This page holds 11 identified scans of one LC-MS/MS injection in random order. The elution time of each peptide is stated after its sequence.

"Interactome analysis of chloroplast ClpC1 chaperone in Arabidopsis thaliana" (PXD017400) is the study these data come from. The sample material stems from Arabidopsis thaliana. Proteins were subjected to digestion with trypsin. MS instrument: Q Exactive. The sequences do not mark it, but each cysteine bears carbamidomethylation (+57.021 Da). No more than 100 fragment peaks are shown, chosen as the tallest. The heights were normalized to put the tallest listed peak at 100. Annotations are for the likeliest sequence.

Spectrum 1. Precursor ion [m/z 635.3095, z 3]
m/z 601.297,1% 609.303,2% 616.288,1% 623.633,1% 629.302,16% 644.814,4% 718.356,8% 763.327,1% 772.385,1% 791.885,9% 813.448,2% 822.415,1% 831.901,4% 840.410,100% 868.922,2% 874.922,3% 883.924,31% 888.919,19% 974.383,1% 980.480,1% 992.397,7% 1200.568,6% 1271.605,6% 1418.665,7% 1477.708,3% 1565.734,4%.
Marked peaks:
- 609.30: y9^2+
- 791.89: y12^2+
- 840.41: y13^2+
- 883.92: y14^2+
- 616.29: b5
- 644.81: b11^2+
- 718.36: b12^2+
- 980.48: y7-17
- 1200.57: y9-17
- 1565.73: y12-17
- 831.90: y13-17^2+
- 874.92: y14-18^2+
- 1271.61: b11-17
- 1418.67: b12-17
- 629.30: precursor-18^3+
Best match: HSPFFAGYRPQFYMR
Confidence: very high, 99%
RT (min): 30.8

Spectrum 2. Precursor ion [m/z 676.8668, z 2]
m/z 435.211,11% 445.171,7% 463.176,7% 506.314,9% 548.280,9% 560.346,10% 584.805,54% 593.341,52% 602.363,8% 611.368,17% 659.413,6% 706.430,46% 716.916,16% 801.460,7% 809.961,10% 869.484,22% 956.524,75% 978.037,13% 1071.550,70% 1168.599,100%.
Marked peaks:
- 506.31: y4
- 593.34: y5
- 706.43: y6
- 869.48: y7
- 956.52: y8
- 1071.55: y9
- 1168.60: y10
- 584.81: y10^2+
Best match: AIPDSYLSAIFR
Confidence: very high, 99%
RT (min): 41.2

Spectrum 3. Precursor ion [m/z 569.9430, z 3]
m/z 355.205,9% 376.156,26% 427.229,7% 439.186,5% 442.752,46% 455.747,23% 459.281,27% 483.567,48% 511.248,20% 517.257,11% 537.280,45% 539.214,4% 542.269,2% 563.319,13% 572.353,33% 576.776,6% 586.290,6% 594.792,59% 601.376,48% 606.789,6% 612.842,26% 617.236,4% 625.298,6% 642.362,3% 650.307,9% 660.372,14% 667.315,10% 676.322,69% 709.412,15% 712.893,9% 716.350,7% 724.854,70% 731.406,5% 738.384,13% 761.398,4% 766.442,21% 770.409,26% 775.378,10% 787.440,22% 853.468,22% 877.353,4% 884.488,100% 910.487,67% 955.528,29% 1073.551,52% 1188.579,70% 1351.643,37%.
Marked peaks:
- 572.35: y5
- 709.41: y6
- 355.21: y6^2+
- 766.44: y7
- 853.47: y8
- 910.49: y9
- 455.75: y9^2+
- 1073.55: y10
- 537.28: y10^2+
- 1188.58: y11
- 594.79: y11^2+
- 1351.64: y12
- 676.32: y12^2+
- 724.85: y13^2+
- 483.57: y13^3+
- 775.38: y14^2+
- 517.26: y14^3+
- 667.32: y12-18^2+
- 539.21: internal PYDY
Best match: SATPYDYGSGHLNLGR
Confidence: very high, 99%
RT (min): 25.6

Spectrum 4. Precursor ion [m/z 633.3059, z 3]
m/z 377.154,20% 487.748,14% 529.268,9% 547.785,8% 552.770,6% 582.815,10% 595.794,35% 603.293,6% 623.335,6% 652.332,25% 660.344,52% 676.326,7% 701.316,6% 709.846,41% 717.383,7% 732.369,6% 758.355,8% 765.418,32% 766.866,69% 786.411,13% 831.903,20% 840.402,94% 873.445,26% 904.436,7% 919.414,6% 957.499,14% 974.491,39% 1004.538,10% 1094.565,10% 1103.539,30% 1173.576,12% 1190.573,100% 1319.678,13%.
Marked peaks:
- 529.27: y4
- 786.41: y6
- 873.45: y7
- 974.49: y8
- 487.75: y8^2+
- 1103.54: y9
- 1190.57: y10
- 595.79: y10^2+
- 652.33: y11^2+
- 709.85: y12^2+
- 766.87: y13^2+
- 840.40: y14^2+
- 758.36: y13-17^2+
Best match: AFFNDISETSKEQEPR
Confidence: very high, 99%
RT (min): 26.1

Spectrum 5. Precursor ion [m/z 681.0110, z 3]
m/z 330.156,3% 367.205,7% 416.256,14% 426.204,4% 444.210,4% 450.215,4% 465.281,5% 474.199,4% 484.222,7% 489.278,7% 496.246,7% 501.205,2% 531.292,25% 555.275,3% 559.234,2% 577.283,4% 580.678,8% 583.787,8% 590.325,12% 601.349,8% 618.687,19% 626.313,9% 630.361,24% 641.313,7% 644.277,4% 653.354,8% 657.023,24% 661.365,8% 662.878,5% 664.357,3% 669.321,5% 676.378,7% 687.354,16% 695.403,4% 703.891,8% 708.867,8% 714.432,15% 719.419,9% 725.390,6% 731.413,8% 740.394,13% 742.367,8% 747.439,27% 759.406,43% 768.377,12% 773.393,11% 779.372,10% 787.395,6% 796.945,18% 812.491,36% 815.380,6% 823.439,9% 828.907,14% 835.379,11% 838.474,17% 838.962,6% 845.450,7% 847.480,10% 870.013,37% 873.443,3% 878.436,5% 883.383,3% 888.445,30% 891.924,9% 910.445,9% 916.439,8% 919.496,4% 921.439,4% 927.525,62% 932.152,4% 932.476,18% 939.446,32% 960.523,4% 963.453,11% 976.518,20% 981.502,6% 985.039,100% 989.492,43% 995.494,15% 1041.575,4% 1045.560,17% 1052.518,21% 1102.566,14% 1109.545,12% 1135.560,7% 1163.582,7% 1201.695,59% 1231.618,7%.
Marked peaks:
- 416.26: y3
- 531.29: y4
- 630.36: y5
- 759.41: y6
- 888.45: y7
- 989.49: y8
- 1102.57: y9
- 1231.62: y10
- 708.87: y12^2+
- 773.39: y13^2+
- 873.44: y15^2+
- 367.21: b4
- 496.25: b5
- 939.45: b9
- 1052.52: b10
- 577.28: b11^2+
- 742.37: y6-17
- 828.91: y14-18^2+
- 921.44: b9-18
- 1135.56: b11-18
- 444.21: internal EEGK
Best match: [Gln->pyro-Glu]-QLAAEEGKEITEEVDIQR
Confidence: very high, 99%
RT (min): 34.6

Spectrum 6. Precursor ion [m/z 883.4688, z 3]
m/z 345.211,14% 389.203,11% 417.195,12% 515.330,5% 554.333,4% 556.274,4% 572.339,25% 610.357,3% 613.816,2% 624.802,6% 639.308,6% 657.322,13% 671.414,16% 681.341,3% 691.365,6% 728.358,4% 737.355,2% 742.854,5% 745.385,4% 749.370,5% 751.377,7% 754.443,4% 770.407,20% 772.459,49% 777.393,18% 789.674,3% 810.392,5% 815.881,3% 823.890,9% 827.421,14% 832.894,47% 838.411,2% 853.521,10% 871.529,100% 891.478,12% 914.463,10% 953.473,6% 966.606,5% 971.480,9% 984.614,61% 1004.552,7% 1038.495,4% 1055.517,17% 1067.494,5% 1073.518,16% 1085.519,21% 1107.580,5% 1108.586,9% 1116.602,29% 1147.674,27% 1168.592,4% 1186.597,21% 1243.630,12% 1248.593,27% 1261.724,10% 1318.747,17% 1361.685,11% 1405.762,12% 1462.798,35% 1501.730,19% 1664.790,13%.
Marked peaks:
- 345.21: y3
- 572.34: y6
- 671.41: y7
- 772.46: y8
- 871.53: y9
- 984.61: y10
- 1147.67: y11
- 1261.72: y12
- 1318.75: y13
- 1405.76: y14
- 1462.80: y15
- 1116.60: y23^2+
- 417.20: b4
- 1073.52: b11
- 1186.60: b12
- 1243.63: b13
- 1501.73: b16
- 1664.79: b17
- 832.89: b17^2+
- 554.33: y6-18
- 754.44: y8-18
- 853.52: y9-18
- 966.61: y10-18
- 1107.58: y23-18^2+
- 810.39: b8-18
- 1055.52: b11-18
- 1168.59: b12-18
- 657.32: b14-17^2+
- 742.85: b16-17^2+
- 823.89: b17-18^2+
- 389.20: a4
- 556.27: internal PAKDGS
Best match: STDLPAKDGSTLGSGNYIVTVGLGTPK
Confidence: very high, 99%
RT (min): 32.6

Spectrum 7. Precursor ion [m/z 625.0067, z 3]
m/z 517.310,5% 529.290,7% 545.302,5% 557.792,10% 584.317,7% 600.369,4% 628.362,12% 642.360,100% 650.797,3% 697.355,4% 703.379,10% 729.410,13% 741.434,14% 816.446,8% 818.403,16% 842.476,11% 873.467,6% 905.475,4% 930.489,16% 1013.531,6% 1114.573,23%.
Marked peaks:
- 545.30: y4
- 642.36: y5
- 741.43: y6
- 842.48: y7
- 529.29: b4
- 628.36: b5
- 729.41: b6
- 816.45: b7
- 873.47: b8
- 930.49: b9
- 1013.53: b10-18
- 1114.57: b11-18
- 557.79: b11-18^2+
- 600.37: a5
Best match: RIVCVTSGGTTVPLEQR
Confidence: very high, 99%
RT (min): 23.6

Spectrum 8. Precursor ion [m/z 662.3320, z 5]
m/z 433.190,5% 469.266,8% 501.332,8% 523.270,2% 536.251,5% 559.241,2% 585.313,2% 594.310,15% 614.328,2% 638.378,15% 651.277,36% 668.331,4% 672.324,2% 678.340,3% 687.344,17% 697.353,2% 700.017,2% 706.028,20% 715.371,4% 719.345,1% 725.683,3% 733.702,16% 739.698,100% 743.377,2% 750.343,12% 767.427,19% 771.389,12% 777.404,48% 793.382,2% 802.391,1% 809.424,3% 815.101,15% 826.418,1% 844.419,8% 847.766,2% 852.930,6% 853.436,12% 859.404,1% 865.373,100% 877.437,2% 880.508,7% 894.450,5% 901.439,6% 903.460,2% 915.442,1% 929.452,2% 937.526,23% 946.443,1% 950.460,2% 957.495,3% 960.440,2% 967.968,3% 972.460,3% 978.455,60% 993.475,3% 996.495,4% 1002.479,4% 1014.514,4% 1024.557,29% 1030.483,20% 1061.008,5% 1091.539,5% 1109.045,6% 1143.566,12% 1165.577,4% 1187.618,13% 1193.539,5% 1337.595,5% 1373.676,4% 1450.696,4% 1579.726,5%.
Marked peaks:
- 638.38: y5
- 767.43: y6
- 880.51: y7
- 937.53: y8
- 469.27: y8^2+
- 1024.56: y9
- 1187.62: y10
- 594.31: y10^2+
- 1373.68: y12
- 687.34: y12^2+
- 802.39: y14^2+
- 859.40: y15^2+
- 668.33: y17^3+
- 706.03: y18^3+
- 1109.05: y19^2+
- 739.70: y19^3+
- 1165.58: y20^2+
- 777.40: y20^3+
- 815.10: y21^3+
- 853.44: y22^3+
- 536.25: b4
- 651.28: b5
- 750.34: b6
- 865.37: b7
- 433.19: b7^2+
- 978.46: b8
- 1091.54: b9
- 852.93: b14^2+
- 903.46: b15^2+
- 967.97: b16^2+
- 996.50: b17^2+
- 1061.01: b18^2+
- 585.31: y10-18^2+
- 678.34: y12-18^2+
- 793.38: y14-18^2+
- 993.48: y17-17^2+
- 960.44: b8-18
- 844.42: b14-17^2+
- 894.45: b15-18^2+
- 950.46: a8
Best match: TRYDDVDLITIRENTEGEYSGLEHQVVR
Confidence: very high, 99%
RT (min): 33.9

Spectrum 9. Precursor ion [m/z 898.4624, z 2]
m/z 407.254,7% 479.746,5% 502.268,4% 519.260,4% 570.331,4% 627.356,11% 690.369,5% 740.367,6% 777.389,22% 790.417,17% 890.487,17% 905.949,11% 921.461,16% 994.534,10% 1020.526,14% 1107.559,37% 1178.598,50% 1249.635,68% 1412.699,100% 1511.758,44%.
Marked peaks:
- 570.33: y4
- 627.36: y5
- 790.42: y6
- 921.46: y7
- 1020.53: y8
- 1107.56: y9
- 1178.60: y10
- 1249.64: y11
- 1412.70: y12
- 1511.76: y13
Best match: VGQVYAASVMYGYFLK
Confidence: very high, 99%
RT (min): 41.6

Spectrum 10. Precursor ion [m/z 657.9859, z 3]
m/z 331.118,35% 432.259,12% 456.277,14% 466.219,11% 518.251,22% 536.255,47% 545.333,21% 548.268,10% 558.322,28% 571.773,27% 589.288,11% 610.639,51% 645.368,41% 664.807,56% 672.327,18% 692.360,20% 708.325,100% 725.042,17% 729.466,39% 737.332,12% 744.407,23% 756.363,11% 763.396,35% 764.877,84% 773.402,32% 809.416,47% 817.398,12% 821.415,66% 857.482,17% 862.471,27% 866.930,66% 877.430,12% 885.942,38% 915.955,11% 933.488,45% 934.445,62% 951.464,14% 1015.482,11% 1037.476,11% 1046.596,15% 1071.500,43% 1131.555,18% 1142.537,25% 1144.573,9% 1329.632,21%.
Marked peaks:
- 645.37: y6
- 934.45: y8
- 1071.50: y9
- 536.26: y9^2+
- 1142.54: y10
- 571.77: y10^2+
- 664.81: y11^2+
- 708.33: y12^2+
- 764.88: y13^2+
- 821.42: y14^2+
- 885.94: y15^2+
- 756.36: y13-17^2+
- 877.43: y15-17^2+
Best match: NSEILSWAHCESTKPGR
Confidence: very high, 99%
RT (min): 24.5

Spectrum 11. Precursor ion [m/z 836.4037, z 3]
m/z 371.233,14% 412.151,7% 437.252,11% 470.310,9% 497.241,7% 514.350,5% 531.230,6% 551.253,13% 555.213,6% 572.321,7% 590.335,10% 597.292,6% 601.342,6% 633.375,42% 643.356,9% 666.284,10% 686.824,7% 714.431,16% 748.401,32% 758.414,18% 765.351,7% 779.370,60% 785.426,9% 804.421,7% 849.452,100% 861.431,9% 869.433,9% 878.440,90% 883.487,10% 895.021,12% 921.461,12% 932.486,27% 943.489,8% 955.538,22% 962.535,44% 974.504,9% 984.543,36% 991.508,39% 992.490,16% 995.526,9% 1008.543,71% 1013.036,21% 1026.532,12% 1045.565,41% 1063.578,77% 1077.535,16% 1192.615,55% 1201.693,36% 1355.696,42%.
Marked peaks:
- 470.31: y4
- 633.38: y5
- 748.40: y6
- 849.45: y7
- 962.54: y8
- 1063.58: y9
- 1192.62: y10
- 1355.70: y11
- 921.46: b7
- 992.49: b8
- 1045.57: y9-18
Best match: YSQKDWLACYETLTDYVVPR
Confidence: very high, 99%
RT (min): 43.4